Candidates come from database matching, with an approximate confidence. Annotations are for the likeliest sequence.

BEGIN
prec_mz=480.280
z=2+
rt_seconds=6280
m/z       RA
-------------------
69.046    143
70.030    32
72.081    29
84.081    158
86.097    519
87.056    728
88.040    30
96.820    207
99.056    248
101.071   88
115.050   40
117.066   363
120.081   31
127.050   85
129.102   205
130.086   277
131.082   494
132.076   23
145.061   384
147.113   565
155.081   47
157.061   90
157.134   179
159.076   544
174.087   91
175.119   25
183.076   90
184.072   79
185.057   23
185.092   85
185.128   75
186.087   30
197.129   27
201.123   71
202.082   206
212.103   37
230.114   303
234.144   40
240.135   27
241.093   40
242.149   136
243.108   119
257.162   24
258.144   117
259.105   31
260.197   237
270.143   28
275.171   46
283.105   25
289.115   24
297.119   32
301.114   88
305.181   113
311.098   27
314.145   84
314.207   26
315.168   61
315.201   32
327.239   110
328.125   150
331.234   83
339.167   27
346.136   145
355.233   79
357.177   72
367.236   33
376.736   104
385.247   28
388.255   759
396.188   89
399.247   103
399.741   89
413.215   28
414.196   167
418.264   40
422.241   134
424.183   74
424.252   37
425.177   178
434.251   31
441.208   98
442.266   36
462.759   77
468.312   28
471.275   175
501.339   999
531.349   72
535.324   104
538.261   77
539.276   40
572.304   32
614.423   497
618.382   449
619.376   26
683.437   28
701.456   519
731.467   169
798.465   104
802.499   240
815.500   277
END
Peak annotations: 501.34: y5; 388.26: y4; 87.06: Imm-N; 147.11: y1; 86.10: Imm-L/I; 701.46: y7; 614.42: y6; 145.06: b2; 117.07: a2; 815.50: y8; 130.09: y1-NH3; 260.20: y2; 202.08: SN internal; 129.10: y1-H2O; 157.13: AI-CO internal; 471.28: precursor-H2O^2+; 84.08: Imm-K-NH3; 328.13: b4-H2O; 346.14: b4; 242.15: IGA internal; 798.47: y8-NH3; 399.25: y8-H2O^2+; 441.21: b5-H2O; 174.09: SN-CO internal; 399.74: y8-NH3^2+; 127.05: b2-H2O; 331.23: y3; 355.23: LIGA internal; 184.07: SN-H2O internal; 185.13: AI internal; 201.12: SL internal; 315.17: NSL internal; 241.09: b3-H2O; 572.30: b6; 259.11: b3; 314.21: y3-NH3; 289.12: SNS internal
Top hit: GSNSLIGAIK
Estimated probability: 0.99
Other candidates: none found
Bonds covered: 8 of 9 | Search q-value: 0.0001 | Neutral mass: 958.545 Da | Order not shown by the fragments: G1-S2

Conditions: Recorded for this sample: organism: Synechococcus; treatment: uninfected. Enzyme: trypsin. Mass spectrometer Q Exactive, fragmentation HCD.